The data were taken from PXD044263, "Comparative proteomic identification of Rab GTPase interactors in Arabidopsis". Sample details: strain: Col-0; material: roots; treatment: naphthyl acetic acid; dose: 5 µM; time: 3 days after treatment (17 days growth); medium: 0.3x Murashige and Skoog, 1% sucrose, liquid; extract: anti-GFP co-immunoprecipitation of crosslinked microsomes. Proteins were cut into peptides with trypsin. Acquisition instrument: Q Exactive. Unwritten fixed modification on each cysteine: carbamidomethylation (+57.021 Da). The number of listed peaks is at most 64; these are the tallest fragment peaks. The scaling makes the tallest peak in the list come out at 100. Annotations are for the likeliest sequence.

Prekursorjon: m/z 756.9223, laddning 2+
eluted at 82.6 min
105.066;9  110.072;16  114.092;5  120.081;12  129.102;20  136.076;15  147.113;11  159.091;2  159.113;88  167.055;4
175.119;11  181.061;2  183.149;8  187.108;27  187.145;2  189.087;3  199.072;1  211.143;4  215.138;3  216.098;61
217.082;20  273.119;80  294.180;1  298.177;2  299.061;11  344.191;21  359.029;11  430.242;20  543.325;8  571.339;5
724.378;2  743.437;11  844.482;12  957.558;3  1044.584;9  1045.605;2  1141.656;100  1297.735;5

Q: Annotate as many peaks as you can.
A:
m/z 175.12: y1+
m/z 183.15: LP-CO internal
m/z 187.15: LT-CO internal
m/z 189.09: TS internal
m/z 199.07: b2-NH3+
m/z 211.14: LP internal
m/z 215.14: LT internal
m/z 216.10: b2+
m/z 273.12: b3+
m/z 298.18: PSL internal
m/z 430.24: y4+
m/z 543.33: y5+
m/z 571.34: y11++
m/z 743.44: y7+
m/z 844.48: y8+
m/z 957.56: y9+
m/z 1044.58: y10+
m/z 1141.66: y11+
m/z 1297.74: y13+

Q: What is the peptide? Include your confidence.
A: SQGVPSLTSLLPASR - firm

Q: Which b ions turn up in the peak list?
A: b2 and b3.